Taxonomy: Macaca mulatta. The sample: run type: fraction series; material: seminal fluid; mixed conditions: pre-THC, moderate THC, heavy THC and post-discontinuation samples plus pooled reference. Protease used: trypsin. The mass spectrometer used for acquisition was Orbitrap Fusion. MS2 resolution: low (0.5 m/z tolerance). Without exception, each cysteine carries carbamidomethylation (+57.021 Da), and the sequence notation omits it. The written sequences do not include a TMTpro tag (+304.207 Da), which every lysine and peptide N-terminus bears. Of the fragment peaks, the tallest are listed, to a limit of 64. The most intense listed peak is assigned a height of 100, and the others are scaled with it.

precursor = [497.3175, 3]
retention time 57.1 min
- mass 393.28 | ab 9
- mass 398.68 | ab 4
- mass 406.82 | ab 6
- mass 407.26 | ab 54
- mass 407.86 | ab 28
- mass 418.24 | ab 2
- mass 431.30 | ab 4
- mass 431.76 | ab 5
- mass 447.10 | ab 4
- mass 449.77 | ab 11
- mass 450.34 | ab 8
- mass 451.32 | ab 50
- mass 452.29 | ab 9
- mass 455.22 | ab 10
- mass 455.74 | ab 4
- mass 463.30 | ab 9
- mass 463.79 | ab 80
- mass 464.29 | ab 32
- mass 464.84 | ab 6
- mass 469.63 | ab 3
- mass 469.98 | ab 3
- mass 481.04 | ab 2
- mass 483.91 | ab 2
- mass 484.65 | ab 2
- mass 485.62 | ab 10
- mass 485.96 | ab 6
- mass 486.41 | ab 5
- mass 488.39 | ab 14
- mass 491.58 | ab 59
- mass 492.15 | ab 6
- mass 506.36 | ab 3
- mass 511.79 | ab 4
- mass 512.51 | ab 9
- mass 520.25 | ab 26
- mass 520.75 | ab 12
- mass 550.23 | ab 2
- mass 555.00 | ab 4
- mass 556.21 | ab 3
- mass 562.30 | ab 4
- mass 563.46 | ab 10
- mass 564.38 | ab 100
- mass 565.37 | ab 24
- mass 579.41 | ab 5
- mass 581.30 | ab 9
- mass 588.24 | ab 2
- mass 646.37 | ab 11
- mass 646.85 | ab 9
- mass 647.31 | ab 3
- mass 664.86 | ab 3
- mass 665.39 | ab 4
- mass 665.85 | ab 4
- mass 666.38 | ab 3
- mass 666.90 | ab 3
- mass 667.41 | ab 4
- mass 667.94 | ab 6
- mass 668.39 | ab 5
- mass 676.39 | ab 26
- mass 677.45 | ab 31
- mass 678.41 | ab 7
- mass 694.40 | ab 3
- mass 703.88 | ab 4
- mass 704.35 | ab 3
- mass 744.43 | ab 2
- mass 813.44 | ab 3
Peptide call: GSLNHLLK - 0.99
Mods: only the fixed ones
Molecular formula: C55[13C]14H118N14[15N]4O17
Precursor mass error: +2.2 ppm
Bond coverage: 5 of 7
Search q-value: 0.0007
Measured neutral mass: 1488.931 Da
Residues whose order the peaks leave open: G1-L3
Marked peaks:
- mass 393.28 | ab 9 | label unknown
- mass 398.68 | ab 4 | label unknown
- mass 406.82 | ab 6 | label unknown
- mass 407.26 | ab 54 | label b5++
- mass 407.86 | ab 28 | label y4++
- mass 418.24 | ab 2 | label unknown
- mass 431.30 | ab 4 | label b2-H2O
- mass 431.76 | ab 5 | label unknown
- mass 447.10 | ab 4 | label unknown
- mass 449.77 | ab 11 | label unknown
- mass 450.34 | ab 8 | label unknown
- mass 451.32 | ab 50 | label y1
- mass 452.29 | ab 9 | label y1 M+1
- mass 455.22 | ab 10 | label unknown
- mass 455.74 | ab 4 | label unknown
- mass 463.30 | ab 9 | label unknown
- mass 463.79 | ab 80 | label b6++
- mass 464.29 | ab 32 | label unknown
- mass 464.84 | ab 6 | label unknown
- mass 469.63 | ab 3 | label unknown
- mass 469.98 | ab 3 | label unknown
- mass 481.04 | ab 2 | label unknown
- mass 483.91 | ab 2 | label unknown
- mass 484.65 | ab 2 | label unknown
- mass 485.62 | ab 10 | label unknown
- mass 485.96 | ab 6 | label unknown
- mass 486.41 | ab 5 | label unknown
- mass 488.39 | ab 14 | label unknown
- mass 491.58 | ab 59 | label precursor-H2O+++
- mass 492.15 | ab 6 | label unknown
- mass 506.36 | ab 3 | label unknown
- mass 511.79 | ab 4 | label unknown
- mass 512.51 | ab 9 | label unknown
- mass 520.25 | ab 26 | label b7++
- mass 520.75 | ab 12 | label unknown
- mass 550.23 | ab 2 | label unknown
- mass 555.00 | ab 4 | label unknown
- mass 556.21 | ab 3 | label unknown
- mass 562.30 | ab 4 | label b3
- mass 563.46 | ab 10 | label unknown
- mass 564.38 | ab 100 | label y2
- mass 565.37 | ab 24 | label y2 M+1
- mass 579.41 | ab 5 | label unknown
- mass 581.30 | ab 9 | label unknown
- mass 588.24 | ab 2 | label unknown
- mass 646.37 | ab 11 | label unknown
- mass 646.85 | ab 9 | label unknown
- mass 647.31 | ab 3 | label unknown
- mass 664.86 | ab 3 | label unknown
- mass 665.39 | ab 4 | label unknown
- mass 665.85 | ab 4 | label unknown
- mass 666.38 | ab 3 | label unknown
- mass 666.90 | ab 3 | label unknown
- mass 667.41 | ab 4 | label unknown
- mass 667.94 | ab 6 | label unknown
- mass 668.39 | ab 5 | label unknown
- mass 676.39 | ab 26 | label b4
- mass 677.45 | ab 31 | label y3
- mass 678.41 | ab 7 | label y3 M+1
- mass 694.40 | ab 3 | label unknown
- mass 703.88 | ab 4 | label unknown
- mass 704.35 | ab 3 | label unknown
- mass 744.43 | ab 2 | label unknown
- mass 813.44 | ab 3 | label b5